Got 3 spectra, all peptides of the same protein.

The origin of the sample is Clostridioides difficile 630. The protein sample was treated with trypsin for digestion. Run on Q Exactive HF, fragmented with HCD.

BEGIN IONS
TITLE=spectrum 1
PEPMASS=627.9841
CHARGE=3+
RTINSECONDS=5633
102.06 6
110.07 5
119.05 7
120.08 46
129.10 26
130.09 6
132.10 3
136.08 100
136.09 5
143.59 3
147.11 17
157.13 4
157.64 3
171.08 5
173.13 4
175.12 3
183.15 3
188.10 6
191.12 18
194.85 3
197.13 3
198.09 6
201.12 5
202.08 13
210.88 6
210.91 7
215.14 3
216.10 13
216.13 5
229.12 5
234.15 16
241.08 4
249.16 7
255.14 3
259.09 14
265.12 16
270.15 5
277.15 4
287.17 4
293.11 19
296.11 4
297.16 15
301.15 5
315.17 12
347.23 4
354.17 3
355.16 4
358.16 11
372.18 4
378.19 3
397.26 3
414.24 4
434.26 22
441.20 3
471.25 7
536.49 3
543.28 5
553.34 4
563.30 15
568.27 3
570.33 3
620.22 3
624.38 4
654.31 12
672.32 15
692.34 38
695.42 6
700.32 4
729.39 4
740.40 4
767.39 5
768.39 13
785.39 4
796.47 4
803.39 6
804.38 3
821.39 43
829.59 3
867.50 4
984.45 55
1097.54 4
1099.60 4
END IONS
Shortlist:
1. NTVVEELLYEEESLSK | very strong, 99%
Peak identities: 102.06 is imm. E, 129.10 is y1-H2O, 130.09 is y1-NH3, 136.08 is imm. Y, 147.11 is y1, 173.13 is int TV-CO, 188.10 is a2, 198.09 is b2-H2O, 201.12 is int TV, 216.10 is b2, 216.13 is y2-H2O, 229.12 is int VE, 234.15 is y2, 241.08 is int EE-H2O, 249.16 is int LY-CO, 259.09 is int EE, 265.12 is int YE-CO, 277.15 is int LY, 287.17 is a3, 293.11 is int YE, 297.16 is b3-H2O, 315.17 is b3, 347.23 is y3, 354.17 is int EEL-H2O, 358.16 is int VEE, 372.18 is int EEL, 414.24 is b4, 434.26 is y4, 471.25 is int VEEL, 543.28 is b5, 563.30 is y5, 654.31 is b6-H2O, 672.32 is b6, 692.34 is y6, 767.39 is b7-H2O, 768.39 is b7-NH3, 785.39 is b7, 803.39 is y7-H2O, 821.39 is y7, 984.45 is y8, 1097.54 is y9

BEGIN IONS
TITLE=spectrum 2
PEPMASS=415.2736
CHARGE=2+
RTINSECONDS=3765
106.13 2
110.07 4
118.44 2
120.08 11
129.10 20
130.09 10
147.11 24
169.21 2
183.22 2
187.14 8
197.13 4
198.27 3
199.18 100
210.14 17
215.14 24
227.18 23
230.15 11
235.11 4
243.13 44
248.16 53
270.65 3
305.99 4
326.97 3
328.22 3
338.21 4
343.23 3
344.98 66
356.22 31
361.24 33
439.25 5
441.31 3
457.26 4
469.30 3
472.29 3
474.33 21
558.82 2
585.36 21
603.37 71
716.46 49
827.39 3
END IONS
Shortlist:
1. LLEILTK | very strong, 99%
Peak identities: 129.10 is y1-H2O, 130.09 is y1-NH3, 147.11 is y1, 187.14 is int LT-CO, 197.13 is int LT-H2O, 199.18 is a2, 215.14 is int LT, 227.18 is b2, 230.15 is y2-H2O, 243.13 is int LE, 248.16 is y2, 328.22 is a3, 338.21 is b3-H2O, 343.23 is y3-H2O, 356.22 is b3, 361.24 is y3, 441.31 is a4, 457.26 is int EILT, 469.30 is b4, 474.33 is y4, 585.36 is y5-H2O, 603.37 is y5, 716.46 is y6

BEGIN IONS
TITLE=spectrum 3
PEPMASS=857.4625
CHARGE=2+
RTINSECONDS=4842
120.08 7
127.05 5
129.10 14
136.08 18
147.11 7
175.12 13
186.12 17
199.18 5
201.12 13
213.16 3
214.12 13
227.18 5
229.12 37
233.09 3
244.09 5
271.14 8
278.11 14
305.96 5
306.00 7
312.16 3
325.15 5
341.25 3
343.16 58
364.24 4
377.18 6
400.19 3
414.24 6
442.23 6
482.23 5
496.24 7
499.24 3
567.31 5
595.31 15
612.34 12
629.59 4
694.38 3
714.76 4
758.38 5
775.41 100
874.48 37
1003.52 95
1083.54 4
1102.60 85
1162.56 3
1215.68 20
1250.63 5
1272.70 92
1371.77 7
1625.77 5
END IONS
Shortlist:
1. VENVGLVEVPMGTTLR | very strong, 99%
Peak identities: 175.12 is y1, 186.12 is int NV-CO, 201.12 is a2, 213.16 is int LV, 214.12 is int NV, 229.12 is b2, 244.09 is int EN, 271.14 is int NVG, 325.15 is b3-H2O, 343.16 is b3, 442.23 is b4, 482.23 is b5-NH3, 595.31 is b6-NH3, 612.34 is b6, 694.38 is b7-NH3, 758.38 is y7-NH3, 775.41 is y7, 874.48 is y8, 1003.52 is y9, 1102.60 is y10, 1215.68 is y11, 1272.70 is y12, 1371.77 is y13

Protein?
Iron-only hydrogenase,electron-transferring subunit HymB-like (CD630_34060, Q180Q4).

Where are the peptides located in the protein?
NTVVEELLYEEESLSK (115-130), VENVGLVEVPMGTTLR (392-407), LLEILTK (500-506).

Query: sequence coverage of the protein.
39 of its 628 residues (6%).